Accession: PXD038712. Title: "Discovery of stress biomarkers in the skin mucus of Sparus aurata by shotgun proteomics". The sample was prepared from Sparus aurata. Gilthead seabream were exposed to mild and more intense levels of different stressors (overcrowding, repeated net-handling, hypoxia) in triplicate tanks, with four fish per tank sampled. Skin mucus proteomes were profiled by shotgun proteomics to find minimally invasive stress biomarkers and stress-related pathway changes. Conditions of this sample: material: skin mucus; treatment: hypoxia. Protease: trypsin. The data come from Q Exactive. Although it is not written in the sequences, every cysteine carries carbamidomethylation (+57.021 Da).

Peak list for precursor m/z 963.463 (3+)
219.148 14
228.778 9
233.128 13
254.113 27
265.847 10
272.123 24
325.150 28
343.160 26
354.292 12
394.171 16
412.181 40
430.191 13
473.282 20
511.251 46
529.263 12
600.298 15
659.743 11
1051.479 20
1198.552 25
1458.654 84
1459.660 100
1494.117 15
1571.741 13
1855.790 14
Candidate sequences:
1) (ac)-AGTASVAGEVFVDALPYFDQGYDAAGVR (90%)
Molecular formula: C130H190N32O43; Monoisotopic mass: 2887.3665 Da; Share of listed intensity explained: 82%; Bonds covered: 10 of 27; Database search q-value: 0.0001; Protein: Pre-mRNA-splicing factor SPF27 (BCAS2, A0A671VVT8); Protein positions: 2-29; Measured neutral mass: 2887.367 Da; Order not fixed by the main ion series: A1-T3, G8-A14, P16-Y17, D19-D23, A24-R28
Fragment annotation:
219.148 14 none
228.778 9 none
233.128 13 none
254.113 27 b(3)-H2O
265.847 10 none
272.123 24 b(3)
325.150 28 b(4)-H2O
343.160 26 b(4)
354.292 12 none
394.171 16 none
412.181 40 b(5)-H2O
430.191 13 b(5)
473.282 20 y(5)
511.251 46 b(6)-H2O
529.263 12 b(6)
600.298 15 b(7)
659.743 11 none
1051.479 20 y(10)
1198.552 25 y(11)
1458.654 84 y(13)
1459.660 100 y(13) 13C
1494.117 15 none
1571.741 13 y(14)
1855.790 14 none